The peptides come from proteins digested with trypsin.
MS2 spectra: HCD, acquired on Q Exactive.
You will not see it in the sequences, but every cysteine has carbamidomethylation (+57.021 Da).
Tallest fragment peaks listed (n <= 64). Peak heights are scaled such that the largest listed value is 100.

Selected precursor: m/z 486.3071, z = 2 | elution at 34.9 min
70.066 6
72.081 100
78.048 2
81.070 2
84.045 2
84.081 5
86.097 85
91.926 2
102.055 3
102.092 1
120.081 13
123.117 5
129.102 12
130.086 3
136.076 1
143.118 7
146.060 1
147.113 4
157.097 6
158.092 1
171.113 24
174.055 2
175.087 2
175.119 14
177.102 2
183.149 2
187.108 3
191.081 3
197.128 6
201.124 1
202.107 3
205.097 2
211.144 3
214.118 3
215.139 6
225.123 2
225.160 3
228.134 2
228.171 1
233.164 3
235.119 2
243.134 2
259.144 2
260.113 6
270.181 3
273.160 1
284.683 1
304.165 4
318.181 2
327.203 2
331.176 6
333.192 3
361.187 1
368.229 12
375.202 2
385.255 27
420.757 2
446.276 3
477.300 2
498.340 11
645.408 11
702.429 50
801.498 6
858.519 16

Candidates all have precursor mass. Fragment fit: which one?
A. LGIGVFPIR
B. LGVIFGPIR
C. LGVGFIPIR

Answer: C
Matched ions (b and y): 5 for A, 7 for B and 10 for C.

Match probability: 0.99
Marked peaks: 175.119 y1 | 385.255 y3 | 498.340 y4 | 645.408 y5 | 702.429 y6 | 801.498 y7 | 858.519 y8 | 171.113 b2 | 270.181 b3 | 327.203 b4 | 158.092 y1-NH3 | 368.229 y3-NH3 | 143.118 a2 | 477.300 precursor-H2O++ | 129.102 int. GV-CO | 157.097 int. GV | 177.102 int. GF-CO | 183.149 int. IP-CO | 205.097 int. GF | 211.144 int. IP | 214.118 int. GVG | 304.165 int. VGF | 318.181 int. GFI | 361.187 int. GVGF | 70.066 P immonium | 72.081 V immonium | 86.097 L/I immonium | 120.081 F immonium